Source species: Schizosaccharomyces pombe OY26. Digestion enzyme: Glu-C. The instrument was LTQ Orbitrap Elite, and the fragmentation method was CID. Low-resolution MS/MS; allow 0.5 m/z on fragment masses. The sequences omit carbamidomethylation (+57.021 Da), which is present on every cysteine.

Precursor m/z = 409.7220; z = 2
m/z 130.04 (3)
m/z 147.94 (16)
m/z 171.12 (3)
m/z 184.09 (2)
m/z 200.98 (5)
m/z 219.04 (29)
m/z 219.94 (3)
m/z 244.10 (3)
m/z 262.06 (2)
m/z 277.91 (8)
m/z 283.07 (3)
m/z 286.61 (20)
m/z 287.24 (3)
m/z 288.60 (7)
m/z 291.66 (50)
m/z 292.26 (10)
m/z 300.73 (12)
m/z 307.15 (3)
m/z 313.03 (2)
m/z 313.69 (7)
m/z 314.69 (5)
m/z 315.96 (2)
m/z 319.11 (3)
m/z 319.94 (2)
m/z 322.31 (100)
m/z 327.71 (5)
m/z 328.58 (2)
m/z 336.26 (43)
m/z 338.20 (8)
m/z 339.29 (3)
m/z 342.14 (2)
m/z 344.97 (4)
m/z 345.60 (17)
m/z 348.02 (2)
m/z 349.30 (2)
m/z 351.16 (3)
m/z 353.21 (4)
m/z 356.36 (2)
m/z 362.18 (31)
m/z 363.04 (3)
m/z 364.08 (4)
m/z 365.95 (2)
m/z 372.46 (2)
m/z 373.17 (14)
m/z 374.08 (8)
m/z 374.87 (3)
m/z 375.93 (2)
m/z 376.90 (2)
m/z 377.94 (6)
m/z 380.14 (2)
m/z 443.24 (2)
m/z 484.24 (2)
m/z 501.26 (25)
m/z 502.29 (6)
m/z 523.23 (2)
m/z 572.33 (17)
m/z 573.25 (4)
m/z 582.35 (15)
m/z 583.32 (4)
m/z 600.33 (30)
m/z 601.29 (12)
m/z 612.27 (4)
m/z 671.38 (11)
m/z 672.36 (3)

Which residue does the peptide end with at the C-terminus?
Glutamate (E)

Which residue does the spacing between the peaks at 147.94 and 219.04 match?
The spacing of 71.10 matches alanine (A), whose residue mass is 71.04.

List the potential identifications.
- RSEKVAE, 99%

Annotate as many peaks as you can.
130.04 y(1)-H2O
147.94 y(1)
219.04 y(2)
244.10 b(2)
300.73 b(5)^2
336.26 b(6)^2
373.17 b(3)
484.24 b(4)-NH3
501.26 b(4)
502.29 b(4) M+1
572.33 a(5)
582.35 b(5)-H2O
600.33 b(5)
601.29 b(5) M+1
671.38 b(6)
672.36 b(6) M+1

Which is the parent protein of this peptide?
Probable acetolactate synthase small subunit (SPBC14C8.04, O60086), residues 173 to 179.

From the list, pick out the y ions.
y1 and y2.

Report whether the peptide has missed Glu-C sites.
1, located after E3.